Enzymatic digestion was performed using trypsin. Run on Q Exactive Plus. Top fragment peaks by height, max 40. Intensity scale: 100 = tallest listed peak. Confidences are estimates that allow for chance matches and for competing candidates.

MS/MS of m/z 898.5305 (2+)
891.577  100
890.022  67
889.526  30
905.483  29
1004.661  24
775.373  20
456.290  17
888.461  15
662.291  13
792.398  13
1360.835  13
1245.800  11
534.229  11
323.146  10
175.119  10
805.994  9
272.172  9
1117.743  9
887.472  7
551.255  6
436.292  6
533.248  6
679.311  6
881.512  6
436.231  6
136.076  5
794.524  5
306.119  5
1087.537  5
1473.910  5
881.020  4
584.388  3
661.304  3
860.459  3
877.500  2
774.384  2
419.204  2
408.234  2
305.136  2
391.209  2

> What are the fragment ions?
175.119: y1 +R | 456.290: y4 +PLA | 584.388: y5 +K | 794.524: y7 +PL | 891.577: y8 +P | 1004.661: y9 +L | 1117.743: y10 +L | 1245.800: y11 +Q | 1360.835: y12 +D | 1473.910: y13 +L | 805.994: y14(2+) +H | 323.146: b3 +QGH | 436.231: b4 +L | 551.255: b5 +D | 679.311: b6 +Q | 792.398: b7 +L | 905.483: b8 +L | 305.136: b3-18 | 306.119: b3-17 | 419.204: b4-17 | 533.248: b5-18 | 534.229: b5-17 | 661.304: b6-18 | 662.291: b6-17 | 774.384: b7-18 | 775.373: b7-17 | 887.472: b8-18 | 888.461: b8-17 | 408.234: a4 | 889.526: precursor-18(2+) | 890.022: precursor-17(2+) | 436.292: internal PPLK

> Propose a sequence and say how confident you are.
* QGHLDQLLPPLKPLAR [99%]

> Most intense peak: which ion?
The identity of the m/z 891.577 peak is y8: the last 8 residues (PPLKPLAR), charge 1+.

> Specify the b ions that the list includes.
b3, b4, b5, b6, b7 and b8.

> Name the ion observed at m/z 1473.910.
The ion observed at m/z 1473.910 is y13. It represents the last 13 residues (LDQLLPPLKPLAR), charge 1+.

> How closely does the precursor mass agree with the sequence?
Compared with the calculated m/z (898.5307), the error amounts to -0.2 ppm.